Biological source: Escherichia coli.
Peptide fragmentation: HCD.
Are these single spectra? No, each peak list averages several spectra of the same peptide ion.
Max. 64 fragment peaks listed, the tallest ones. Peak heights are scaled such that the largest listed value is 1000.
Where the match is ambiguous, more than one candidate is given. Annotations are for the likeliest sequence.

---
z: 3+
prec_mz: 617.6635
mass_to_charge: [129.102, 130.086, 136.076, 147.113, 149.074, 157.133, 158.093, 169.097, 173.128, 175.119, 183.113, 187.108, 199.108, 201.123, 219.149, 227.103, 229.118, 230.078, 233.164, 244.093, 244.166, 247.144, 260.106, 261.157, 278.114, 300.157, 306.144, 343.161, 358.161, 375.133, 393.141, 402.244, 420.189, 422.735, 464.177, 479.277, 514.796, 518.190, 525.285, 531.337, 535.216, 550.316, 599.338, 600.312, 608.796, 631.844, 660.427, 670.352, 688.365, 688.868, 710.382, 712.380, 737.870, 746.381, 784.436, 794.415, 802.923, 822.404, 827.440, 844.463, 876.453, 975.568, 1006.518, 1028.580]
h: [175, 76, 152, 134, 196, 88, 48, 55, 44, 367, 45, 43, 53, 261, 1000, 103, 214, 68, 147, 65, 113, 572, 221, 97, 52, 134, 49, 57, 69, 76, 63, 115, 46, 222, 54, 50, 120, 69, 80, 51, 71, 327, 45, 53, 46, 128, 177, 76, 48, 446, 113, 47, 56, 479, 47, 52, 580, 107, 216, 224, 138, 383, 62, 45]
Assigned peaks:
219.15	a2
802.92	y14++
247.14	b2
746.38	y13++
688.87	y12++
175.12	y1
550.32	y10++
201.12	internal SI
844.46	y7
422.74	y7++
827.44	y7-NH3
229.12	internal ID
136.08	immonium Y
233.16	internal FI-CO
876.45	y15++
631.84	y11++
514.80	y9++
261.16	internal FI
670.35	internal PSESIR
230.08	internal DN
393.14	internal DNY
343.16	internal IDN
737.87	y13-NH3++
464.18	internal DNYA
278.11	internal NY
794.42	y14-NH3++
531.34	y4
479.28	y8++
306.14	internal YAA
158.09	y1-NH3
420.19	internal NYAA
183.11	internal SI-H2O
1028.58	y9
173.13	internal SI-CO
First choice: VFIDNYAAIPSESIRR
Reliability: 99%
Other possibilities: none in contention
Modified residues: none
Matched intensity: 68%
Protein's organism: Escherichia coli
Residues whose order the peaks leave open: P10-E12, S13-R15